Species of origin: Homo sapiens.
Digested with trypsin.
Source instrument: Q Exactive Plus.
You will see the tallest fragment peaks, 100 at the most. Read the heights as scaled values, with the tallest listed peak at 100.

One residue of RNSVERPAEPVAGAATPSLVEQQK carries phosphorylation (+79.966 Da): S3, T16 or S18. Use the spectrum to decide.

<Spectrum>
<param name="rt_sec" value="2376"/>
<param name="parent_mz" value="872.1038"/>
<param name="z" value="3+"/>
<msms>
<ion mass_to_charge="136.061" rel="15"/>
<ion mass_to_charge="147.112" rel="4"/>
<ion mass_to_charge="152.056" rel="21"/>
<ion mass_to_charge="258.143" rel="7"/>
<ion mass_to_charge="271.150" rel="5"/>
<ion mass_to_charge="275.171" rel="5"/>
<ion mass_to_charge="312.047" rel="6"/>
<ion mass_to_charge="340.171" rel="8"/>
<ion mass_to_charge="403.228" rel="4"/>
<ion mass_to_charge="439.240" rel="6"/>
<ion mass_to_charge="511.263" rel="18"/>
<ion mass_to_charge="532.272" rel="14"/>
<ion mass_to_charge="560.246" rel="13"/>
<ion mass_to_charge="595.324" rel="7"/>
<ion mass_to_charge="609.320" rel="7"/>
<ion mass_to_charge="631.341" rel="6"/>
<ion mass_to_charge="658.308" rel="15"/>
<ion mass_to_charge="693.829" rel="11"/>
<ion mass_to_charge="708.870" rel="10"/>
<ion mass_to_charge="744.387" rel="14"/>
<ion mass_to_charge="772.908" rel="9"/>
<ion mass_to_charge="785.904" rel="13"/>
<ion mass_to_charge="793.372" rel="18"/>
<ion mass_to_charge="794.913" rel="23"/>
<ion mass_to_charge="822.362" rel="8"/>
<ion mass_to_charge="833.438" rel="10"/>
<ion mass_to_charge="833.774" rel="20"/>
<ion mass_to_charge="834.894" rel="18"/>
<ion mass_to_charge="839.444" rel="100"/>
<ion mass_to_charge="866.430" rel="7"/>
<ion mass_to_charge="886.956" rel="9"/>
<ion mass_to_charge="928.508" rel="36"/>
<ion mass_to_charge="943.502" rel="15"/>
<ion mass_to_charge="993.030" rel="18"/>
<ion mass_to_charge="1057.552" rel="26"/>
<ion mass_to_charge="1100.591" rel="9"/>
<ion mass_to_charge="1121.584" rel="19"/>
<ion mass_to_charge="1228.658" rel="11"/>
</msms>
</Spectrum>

Assigned site S3: RNS[Phospho]VERPAEPVAGAATPSLVEQQK. Checked against b9++ at 560.246, b11++ at 658.308 and b15++ at 793.372: S3 fits, no fit for T16. S3 accounts for b11++ at 658.308, b15++ at 793.372 and y8 at 928.508, which S18 cannot do.

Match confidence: 99%
Fragment ions:
147.112,y1
258.143,y2-NH3
271.150,b2
275.171,y2
340.171,b3-H3PO4
403.228,y3
439.240,b4-H3PO4
511.263,b9-H3PO4++
532.272,y4
560.246,b9++
609.320,b11-H3PO4++
631.341,y5
658.308,b11++
693.829,b12++
708.870,b14-H3PO4++
744.387,b15-H3PO4++
793.372,b15++
794.913,b16-H3PO4++
822.362,b6
834.894,b16-H2O++
839.444,precursor-H3PO4+++
866.430,precursor-NH3+++
886.956,b18-H3PO4++
928.508,y8
943.502,b19-H3PO4++
993.030,b20-H3PO4++
1057.552,b21-H3PO4++
1100.591,y10
1121.584,b22-H3PO4++
1228.658,y12